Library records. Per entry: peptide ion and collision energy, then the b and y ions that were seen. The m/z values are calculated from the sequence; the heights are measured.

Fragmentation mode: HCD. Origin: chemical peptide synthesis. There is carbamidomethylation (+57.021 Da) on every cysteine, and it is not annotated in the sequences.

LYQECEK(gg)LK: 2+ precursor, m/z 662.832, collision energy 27
1048.509, 100 = y7; 920.451, 96 = y6
606.290, 77 = y8^2; 524.758, 61 = y7^2
791.408, 55 = y5; 277.155, 48 = b2
405.213, 28 = b3; 502.335, 19 = y3
631.377, 19 = y4; 147.113, 18 = y1
260.197, 14 = y2; 1211.573, 13 = y8
534.256, 9 = b4; 1178.551, 7 = b8
1065.467, 6 = b7; 396.208, 4 = y5^2
694.286, 3 = b5; 823.329, 3 = b6

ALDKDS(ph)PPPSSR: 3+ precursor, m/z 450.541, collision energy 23
583.248, 100 = y10^2; 446.236, 57 = y4
639.790, 22 = y11^2; 543.289, 16 = y5
185.128, 15 = b2; 320.674, 8 = y6^2
272.148, 7 = y5^2; 349.183, 5 = y3
525.734, 5 = y9^2; 175.119, 4 = y1
807.328, 3 = b7; 710.276, 2 = b6
922.367, 2 = y8

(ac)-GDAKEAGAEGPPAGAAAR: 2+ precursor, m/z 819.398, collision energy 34
767.416, 100 = y9; 1095.554, 91 = y13
1024.517, 89 = y12; 1224.597, 62 = y14
710.394, 57 = y8; 896.458, 46 = y10
543.241, 45 = b5; 286.103, 28 = b3
967.496, 27 = y11; 614.278, 21 = b6
676.849, 20 = y15^2; 175.119, 18 = y1
712.368, 15 = y16^2; 613.342, 12 = y7
215.066, 11 = b2; 445.252, 11 = y5
414.198, 10 = b4; 516.289, 6 = y6
317.193, 5 = y3; 871.379, 5 = b9
1352.692, 5 = y15; 246.156, 4 = y2
671.299, 4 = b7; 732.342, 4 = b17^2
742.337, 4 = b8; 928.401, 4 = b10
388.230, 3 = y4

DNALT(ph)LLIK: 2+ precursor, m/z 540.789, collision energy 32
230.077, 100 = b2; 147.113, 45 = y1
260.197, 37 = y2; 301.114, 35 = b3
851.500, 30 = y7; 373.281, 20 = y3
486.365, 18 = y4; 667.379, 15 = y5
780.463, 13 = y6; 414.198, 3 = b4
426.254, 3 = y7^2; 390.735, 2 = y6^2

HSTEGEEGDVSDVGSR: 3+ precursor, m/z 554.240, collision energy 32
620.300, 100 = y6; 942.344, 54 = b9
641.253, 38 = b6; 418.241, 37 = y4
533.268, 32 = y5; 319.172, 22 = y3
719.368, 20 = y7; 455.188, 15 = b4
175.119, 13 = y1; 891.417, 13 = y9
512.210, 11 = b5; 834.395, 9 = y8
225.098, 8 = b2; 770.295, 8 = b7
827.317, 5 = b8; 262.151, 4 = y2
385.651, 4 = b7^2; 1020.459, 4 = y10
1041.412, 4 = b10; 228.098, 3 = b4^2
414.162, 3 = b8^2; 321.130, 2 = b6^2
1243.471, 2 = b12; 310.654, 1 = y6^2
762.326, 1 = y15^2